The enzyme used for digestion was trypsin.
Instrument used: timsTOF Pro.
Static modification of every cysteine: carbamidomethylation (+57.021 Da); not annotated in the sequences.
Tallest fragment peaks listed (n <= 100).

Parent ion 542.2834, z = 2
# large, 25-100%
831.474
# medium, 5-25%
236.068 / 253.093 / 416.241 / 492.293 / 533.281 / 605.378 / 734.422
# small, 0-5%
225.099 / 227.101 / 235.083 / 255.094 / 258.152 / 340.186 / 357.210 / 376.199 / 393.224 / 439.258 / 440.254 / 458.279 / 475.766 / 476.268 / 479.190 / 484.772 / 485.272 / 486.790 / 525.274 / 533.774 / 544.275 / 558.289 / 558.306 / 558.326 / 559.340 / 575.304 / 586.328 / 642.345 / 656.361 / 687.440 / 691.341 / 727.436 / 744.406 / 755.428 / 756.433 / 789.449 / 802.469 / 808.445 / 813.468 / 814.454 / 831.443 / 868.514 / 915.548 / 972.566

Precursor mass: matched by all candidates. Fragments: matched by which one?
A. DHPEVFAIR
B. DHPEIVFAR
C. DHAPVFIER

Which one? B, DHPEIVFAR.

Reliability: almost certain, 99%
Annotated peaks:
  225.099 a2
  227.101 int PE
  235.083 b2-H2O
  253.093 b2
  340.186 int PEI
  376.199 y3-NH3
  393.224 y3
  416.241 y7^2+
  439.258 int PEIV
  475.766 y8-H2O^2+
  479.190 b4
  484.772 y8^2+
  485.272 y8^2+ M+1
  492.293 y4
  533.281 p-H2O^2+
  533.774 p-NH3^2+
  586.328 int PEIVF
  605.378 y5
  691.341 b6
  734.422 y6
  813.468 y7-H2O
  814.454 y7-NH3
  831.474 y7